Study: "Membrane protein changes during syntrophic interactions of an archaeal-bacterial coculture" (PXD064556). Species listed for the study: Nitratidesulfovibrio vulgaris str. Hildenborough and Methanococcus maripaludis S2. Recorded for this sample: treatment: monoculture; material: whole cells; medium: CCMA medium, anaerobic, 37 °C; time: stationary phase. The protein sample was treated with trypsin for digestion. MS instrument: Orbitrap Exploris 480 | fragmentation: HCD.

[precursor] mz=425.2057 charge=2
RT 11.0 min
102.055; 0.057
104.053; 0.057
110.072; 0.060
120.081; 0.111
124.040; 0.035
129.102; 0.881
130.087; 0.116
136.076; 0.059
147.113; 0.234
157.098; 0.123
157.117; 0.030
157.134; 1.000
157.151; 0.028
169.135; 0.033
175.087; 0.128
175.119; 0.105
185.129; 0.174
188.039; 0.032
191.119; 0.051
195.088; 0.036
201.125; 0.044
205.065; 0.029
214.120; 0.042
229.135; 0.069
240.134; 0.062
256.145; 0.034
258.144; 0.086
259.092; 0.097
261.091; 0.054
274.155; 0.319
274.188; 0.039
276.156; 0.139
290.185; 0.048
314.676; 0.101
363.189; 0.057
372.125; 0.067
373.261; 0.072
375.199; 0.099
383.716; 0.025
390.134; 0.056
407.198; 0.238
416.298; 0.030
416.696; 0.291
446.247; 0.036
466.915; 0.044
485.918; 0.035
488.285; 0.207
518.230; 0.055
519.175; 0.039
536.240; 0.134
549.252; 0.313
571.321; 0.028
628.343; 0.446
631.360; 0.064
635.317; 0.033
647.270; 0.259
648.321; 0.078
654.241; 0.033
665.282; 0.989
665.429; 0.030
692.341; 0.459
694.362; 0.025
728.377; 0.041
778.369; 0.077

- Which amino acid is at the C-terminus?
  Lysine, written K.

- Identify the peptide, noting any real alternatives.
  AIEEMEK
Assignment confidence: 0.90
Alternative assignments: ALEEMEK (0.05)

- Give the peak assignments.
  immonium E at 102.055, immonium M at 104.053, y1-H2O at 129.102, y1-NH3 at 130.087, y1 at 147.113, a2 at 157.134, b2 at 185.129, y2-H2O at 258.144, int. EE at 259.092, int. EM at 261.091, y2 at 276.156, int. EEM-H2O at 372.125, int. EEM at 390.134, y3 at 407.198, parent-NH3(2+) at 416.696, y4-H2O at 518.230, int. EEME at 519.175, y4 at 536.240, y5-H2O at 647.270, y5 at 665.282, y6 at 778.369
Likely co-fragmented peptide: GVGM(+15.99)DVVR, charge 2, m/z 424.72; its peaks: b2 at 157.098, y1 at 175.119, b3 at 214.120, y2 at 274.188, y4 at 488.285, y5 at 635.317, y6 at 692.341